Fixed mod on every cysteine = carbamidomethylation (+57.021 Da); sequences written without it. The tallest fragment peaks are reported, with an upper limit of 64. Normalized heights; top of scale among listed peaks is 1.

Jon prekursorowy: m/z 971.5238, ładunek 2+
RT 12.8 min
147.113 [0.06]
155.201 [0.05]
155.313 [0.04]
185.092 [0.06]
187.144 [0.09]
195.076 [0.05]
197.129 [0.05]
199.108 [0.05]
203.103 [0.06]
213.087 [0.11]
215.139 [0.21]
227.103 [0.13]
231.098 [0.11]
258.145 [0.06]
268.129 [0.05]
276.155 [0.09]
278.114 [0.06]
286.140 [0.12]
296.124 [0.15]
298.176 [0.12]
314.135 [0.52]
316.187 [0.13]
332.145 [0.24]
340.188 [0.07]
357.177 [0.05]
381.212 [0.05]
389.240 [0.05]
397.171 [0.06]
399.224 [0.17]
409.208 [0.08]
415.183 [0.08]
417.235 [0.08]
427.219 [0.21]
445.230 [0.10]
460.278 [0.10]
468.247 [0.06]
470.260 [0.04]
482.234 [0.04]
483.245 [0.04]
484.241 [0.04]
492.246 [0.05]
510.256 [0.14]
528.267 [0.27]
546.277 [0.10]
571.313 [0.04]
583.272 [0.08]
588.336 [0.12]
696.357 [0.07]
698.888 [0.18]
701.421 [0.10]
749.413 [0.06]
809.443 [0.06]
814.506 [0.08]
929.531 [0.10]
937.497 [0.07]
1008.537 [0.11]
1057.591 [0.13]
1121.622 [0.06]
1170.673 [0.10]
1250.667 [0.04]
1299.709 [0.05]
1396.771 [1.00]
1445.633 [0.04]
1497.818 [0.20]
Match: ETTLTPEIQDLLQAIEK - 0.99
Modified residues: none
Formula: C85H144N20O31
Calculated mass: 1941.0306 Da
Precursor error: +1.2 ppm
Intensity explained: 76%
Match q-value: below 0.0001
Order not shown by the fragments: E1-T2
Annotated peaks: 1396.771 = y12 | 314.135 = b3-18 | 528.267 = b5-18 | 332.145 = b3 | 215.139 = int(TL) | 427.219 = b4-18 | 1497.818 = y13 | 698.888 = y12(2+) | 1057.591 = y9 | 316.187 = int(TTL) | 227.103 = int(PE) | 298.176 = int(TTL-18) | 588.336 = y5 | 213.087 = b2-18 | 231.098 = b2 | 546.277 = b5 | 1170.673 = y10 | 701.421 = y6 | 929.531 = y8 | 460.278 = y4 | 445.230 = b4 | 276.155 = y2 | 187.144 = int(TL-28) | 417.235 = a4 | 583.272 = int(PEIQD) | 814.506 = y7 | 340.188 = int(PEI) | 696.357 = int(PEIQDL) | 258.145 = y2-18 | 468.247 = int(PEIQ) | 749.413 = y13(2+) | 203.103 = a2 | 147.113 = y1 | 389.240 = y3 | 357.177 = int(IQD) | 197.129 = int(TL-18) | 199.108 = int(TP) | 1299.709 = y11 | 470.260 = int(IQDL) | 571.313 = y5-17

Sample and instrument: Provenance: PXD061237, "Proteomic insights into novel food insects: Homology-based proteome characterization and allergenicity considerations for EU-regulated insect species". Recorded for this sample: material: dried whole insect powder. The digesting enzyme was trypsin. These spectra were measured on Q Exactive HF.